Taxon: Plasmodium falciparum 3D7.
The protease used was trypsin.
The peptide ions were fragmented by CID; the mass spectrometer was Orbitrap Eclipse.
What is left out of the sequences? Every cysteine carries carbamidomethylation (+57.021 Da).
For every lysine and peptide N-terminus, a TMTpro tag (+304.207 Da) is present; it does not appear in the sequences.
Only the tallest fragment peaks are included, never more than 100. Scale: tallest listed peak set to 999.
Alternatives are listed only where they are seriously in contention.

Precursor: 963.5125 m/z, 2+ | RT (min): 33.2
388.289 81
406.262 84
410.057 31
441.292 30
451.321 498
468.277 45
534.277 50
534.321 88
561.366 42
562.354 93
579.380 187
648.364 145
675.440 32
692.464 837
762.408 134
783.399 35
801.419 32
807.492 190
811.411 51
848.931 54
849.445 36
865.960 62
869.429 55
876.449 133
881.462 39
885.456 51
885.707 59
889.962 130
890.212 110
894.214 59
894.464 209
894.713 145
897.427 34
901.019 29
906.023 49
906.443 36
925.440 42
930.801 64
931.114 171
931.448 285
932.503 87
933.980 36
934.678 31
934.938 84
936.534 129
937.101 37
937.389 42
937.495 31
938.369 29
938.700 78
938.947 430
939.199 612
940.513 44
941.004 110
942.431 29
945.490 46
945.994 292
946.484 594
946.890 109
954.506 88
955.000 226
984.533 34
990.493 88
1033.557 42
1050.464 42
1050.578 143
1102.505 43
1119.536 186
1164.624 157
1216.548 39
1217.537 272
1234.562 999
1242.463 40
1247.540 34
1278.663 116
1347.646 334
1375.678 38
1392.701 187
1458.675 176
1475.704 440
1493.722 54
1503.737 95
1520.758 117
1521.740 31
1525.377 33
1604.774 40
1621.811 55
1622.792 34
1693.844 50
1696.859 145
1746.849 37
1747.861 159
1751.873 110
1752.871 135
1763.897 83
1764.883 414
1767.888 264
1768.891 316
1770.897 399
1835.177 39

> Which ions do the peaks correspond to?
y1 +K (451.32) | y2 +Q (579.38) | y3 +L (692.46) | y4 +D (807.49) | y5 +E (936.53) | y6 +N (1050.58) | y7 +N (1164.62) | y8 +N (1278.66) | y9 +N (1392.70) | y10 +Q (1520.76) | b1 +T (406.26) | b2 +Q (534.32) | b3 +N (648.36) | b4 +N (762.41) | b5 +N (876.45) | b6 +N (990.49) | b7 +E (1119.54) | b8 +D (1234.56) | b9 +L (1347.65) | b10 +Q (1475.70) | y2-H2O (561.37) | y2-NH3 (562.35) | y3-NH3 (675.44) | y6-NH3 (1033.56) | y9-NH3 (1375.68) | y10-NH3 (1503.74) | b7-NH3 (1102.51) | b8-H2O (1216.55) | b8-NH3 (1217.54) | b10-NH3 (1458.68) | parent-H2O^2 (954.51) | parent-NH3^2 (955.00)

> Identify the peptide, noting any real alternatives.
TQNNNNEDLQK
Probability: 0.99

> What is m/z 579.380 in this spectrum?
The identity of the m/z 579.380 peak is y2: the last 2 residues (QK), charge 1+.